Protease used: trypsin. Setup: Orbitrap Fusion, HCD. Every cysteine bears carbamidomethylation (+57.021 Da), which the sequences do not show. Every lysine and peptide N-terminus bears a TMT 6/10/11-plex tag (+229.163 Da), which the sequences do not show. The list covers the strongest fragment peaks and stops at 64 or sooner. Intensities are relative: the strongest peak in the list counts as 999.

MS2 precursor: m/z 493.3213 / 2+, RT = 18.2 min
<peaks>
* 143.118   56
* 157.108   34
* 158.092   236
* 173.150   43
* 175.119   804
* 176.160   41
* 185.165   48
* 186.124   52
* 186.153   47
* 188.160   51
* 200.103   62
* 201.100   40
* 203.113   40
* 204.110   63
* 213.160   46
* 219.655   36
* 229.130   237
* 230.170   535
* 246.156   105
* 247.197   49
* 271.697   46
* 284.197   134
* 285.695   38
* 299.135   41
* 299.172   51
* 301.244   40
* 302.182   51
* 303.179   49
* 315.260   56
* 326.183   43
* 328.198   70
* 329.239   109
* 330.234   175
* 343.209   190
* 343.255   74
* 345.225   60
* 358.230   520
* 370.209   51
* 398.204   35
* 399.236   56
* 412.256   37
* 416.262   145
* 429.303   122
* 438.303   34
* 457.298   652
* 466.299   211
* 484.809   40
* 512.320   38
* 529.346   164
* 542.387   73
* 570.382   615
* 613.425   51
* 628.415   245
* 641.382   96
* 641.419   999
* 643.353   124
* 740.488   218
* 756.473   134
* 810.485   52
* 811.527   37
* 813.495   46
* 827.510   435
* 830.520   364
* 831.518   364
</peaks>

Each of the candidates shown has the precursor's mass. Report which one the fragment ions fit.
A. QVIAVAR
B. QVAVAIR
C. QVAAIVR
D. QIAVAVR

QVIAVAR, choice A. Matching the b and y ions to the spectrum gives 12 for A, 6 for B, 6 for C and 6 for D.

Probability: 99%
Marked peaks: 175.119 y_1 | 246.156 y_2 | 345.225 y_3 | 416.262 y_4 | 529.346 y_5 | 628.415 y_6 | 358.230 b_1 | 457.298 b_2 | 570.382 b_3 | 641.419 b_4 | 740.488 b_5 | 811.527 b_6 | 157.108 y_1-H2O | 158.092 y_1-NH3 | 229.130 y_2-NH3 | 328.198 y_3-NH3 | 399.236 y_4-NH3 | 512.320 y_5-NH3 | 330.234 a_1 | 429.303 a_2 | 542.387 a_3 | 613.425 a_4 | 484.809 precursor-NH3++ | 185.165 int VI-CO | 213.160 int VI | 284.197 int VIA | 230.170 whole tag